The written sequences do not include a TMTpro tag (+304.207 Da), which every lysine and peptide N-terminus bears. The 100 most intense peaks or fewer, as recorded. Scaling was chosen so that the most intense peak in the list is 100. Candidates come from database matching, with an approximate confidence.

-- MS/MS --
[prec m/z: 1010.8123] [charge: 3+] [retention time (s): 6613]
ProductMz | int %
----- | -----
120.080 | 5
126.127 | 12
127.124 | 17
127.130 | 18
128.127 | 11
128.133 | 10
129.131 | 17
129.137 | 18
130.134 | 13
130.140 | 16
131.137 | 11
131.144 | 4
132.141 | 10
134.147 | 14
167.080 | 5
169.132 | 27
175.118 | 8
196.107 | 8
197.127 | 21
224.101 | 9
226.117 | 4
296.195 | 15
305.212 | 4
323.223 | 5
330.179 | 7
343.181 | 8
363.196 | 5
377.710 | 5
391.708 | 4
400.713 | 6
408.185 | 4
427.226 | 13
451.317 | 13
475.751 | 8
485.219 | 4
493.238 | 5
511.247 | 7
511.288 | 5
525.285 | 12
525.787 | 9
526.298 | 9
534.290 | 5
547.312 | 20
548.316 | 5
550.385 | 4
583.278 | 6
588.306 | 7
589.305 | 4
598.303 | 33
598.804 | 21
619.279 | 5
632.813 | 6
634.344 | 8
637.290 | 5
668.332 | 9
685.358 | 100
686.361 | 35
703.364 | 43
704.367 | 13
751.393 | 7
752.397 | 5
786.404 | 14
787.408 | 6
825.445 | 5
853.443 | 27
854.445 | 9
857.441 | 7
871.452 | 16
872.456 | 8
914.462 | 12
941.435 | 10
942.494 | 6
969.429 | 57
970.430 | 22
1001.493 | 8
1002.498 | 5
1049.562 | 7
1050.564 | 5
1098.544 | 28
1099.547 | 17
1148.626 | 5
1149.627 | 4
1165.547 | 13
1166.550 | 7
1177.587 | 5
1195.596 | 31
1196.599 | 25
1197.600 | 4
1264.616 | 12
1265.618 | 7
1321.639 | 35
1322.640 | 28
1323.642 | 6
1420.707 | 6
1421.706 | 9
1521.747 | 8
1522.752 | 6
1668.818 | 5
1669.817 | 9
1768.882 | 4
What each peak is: 120.080 immonium F | 126.127 tag reporter | 127.124 tag reporter | 127.130 tag reporter | 128.127 tag reporter | 128.133 tag reporter | 129.131 tag reporter | 129.137 tag reporter | 130.134 tag reporter | 130.140 tag reporter | 131.137 tag reporter | 131.144 tag reporter | 132.141 tag reporter | 134.147 tag reporter | 169.132 int PV-CO | 175.118 y_1 | 197.127 int PV | 226.117 int PQ | 296.195 int PVV | 305.212 whole tag | 343.181 y_6++ | 363.196 y_3 | 511.247 int PPQST | 547.312 b_4 | 548.316 b_4 isotope | 588.306 y_5 | 589.305 y_5 isotope | 598.303 y_12++ | 598.804 y_12++ isotope | 632.813 y_13-H3PO4++ | 634.344 b_5 | 668.332 y_6-NH3 | 685.358 y_6 | 686.361 y_6 isotope | 703.364 b_6-H3PO4 | 704.367 b_6-H3PO4 isotope | 786.404 y_7 | 787.408 y_7 isotope | 857.441 y_8 | 871.452 b_8-H3PO4 | 872.456 b_8-H3PO4 isotope | 914.462 y_9 | 941.435 a_8 | 969.429 b_8 | 970.430 b_8 isotope | 1001.493 y_10 | 1002.498 y_10 isotope | 1098.544 y_11 | 1099.547 y_11 isotope | 1165.547 b_10 | 1166.550 b_10 isotope | 1177.587 y_12-H2O | 1195.596 y_12 | 1196.599 y_12 isotope | 1197.600 y_12 2nd isotope | 1264.616 b_11 | 1265.618 b_11 isotope | 1321.639 y_14-H3PO4 | 1322.640 y_14-H3PO4 isotope | 1323.642 y_14-H3PO4 2nd isotope | 1420.707 y_15-H3PO4 | 1421.706 y_15-H3PO4 isotope | 1521.747 y_16-H3PO4 | 1522.752 y_16-H3PO4 isotope | 1668.818 b_15 | 1669.817 b_15 isotope
Possible identities:
1. GGGASS[Phospho]PAPVVFTVGS[Phospho]PPSGATPPQSTR (0.98)
Chemical formula: C119[13C]7H203N33[15N]2O47P2; Calculated monoisotopic mass: 3029.4221 Da; Matched intensity: 81%; Cleavages seen: 16 of 27; Observed mass: 3029.415 Da; Order not shown by the fragments: G1-A4, S6-A8, P9-V10, F12-G15, P24-Q25, S26-T27

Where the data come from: The sample: fraction: 7. For digestion, trypsin was used. The fragments were produced by HCD.